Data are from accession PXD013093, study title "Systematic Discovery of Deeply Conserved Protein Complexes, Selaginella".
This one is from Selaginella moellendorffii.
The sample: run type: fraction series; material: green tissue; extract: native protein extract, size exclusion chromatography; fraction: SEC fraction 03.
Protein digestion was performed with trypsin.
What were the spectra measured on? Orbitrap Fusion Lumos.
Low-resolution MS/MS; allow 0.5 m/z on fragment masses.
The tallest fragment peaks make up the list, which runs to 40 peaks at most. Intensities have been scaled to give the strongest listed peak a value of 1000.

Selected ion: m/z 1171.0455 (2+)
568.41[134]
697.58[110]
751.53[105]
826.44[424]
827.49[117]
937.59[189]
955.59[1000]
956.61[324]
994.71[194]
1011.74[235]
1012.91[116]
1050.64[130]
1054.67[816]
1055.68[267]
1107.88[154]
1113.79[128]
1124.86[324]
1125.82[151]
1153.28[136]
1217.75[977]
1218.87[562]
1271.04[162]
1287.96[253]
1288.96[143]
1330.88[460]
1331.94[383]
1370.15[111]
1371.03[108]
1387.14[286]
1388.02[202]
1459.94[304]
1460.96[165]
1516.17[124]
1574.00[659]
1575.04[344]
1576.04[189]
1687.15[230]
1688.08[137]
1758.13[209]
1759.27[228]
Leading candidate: VAAVNEALNELYVEEEDYDR, 99%
Mods: none
Monoisotopic mass: 2340.0758 Da
Bond coverage: 12 of 19
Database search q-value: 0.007
Neutral mass: 2340.076 Da
Order not fixed by the main ion series: V1-A3, V4-E6, D17-R20
Peaks accounted for:
ion	m/z
y4	568.41
y5	697.58
b8-NH3	751.53
y6	826.44
y6 isotope	827.49
y7-H2O	937.59
y7	955.59
y7 isotope	956.61
b10-NH3	994.71
b10	1011.74
b10 isotope	1012.91
y17++	1050.64
y8	1054.67
y8 isotope	1055.68
b11-NH3	1107.88
b11	1124.86
b11 isotope	1125.82
y9	1217.75
y9 isotope	1218.87
b12	1287.96
b12 isotope	1288.96
y10	1330.88
y10 isotope	1331.94
b13	1387.14
b13 isotope	1388.02
y11	1459.94
y11 isotope	1460.96
b14	1516.17
y12	1574.00
y12 isotope	1575.04
y13	1687.15
y13 isotope	1688.08
y14	1758.13
y14 isotope	1759.27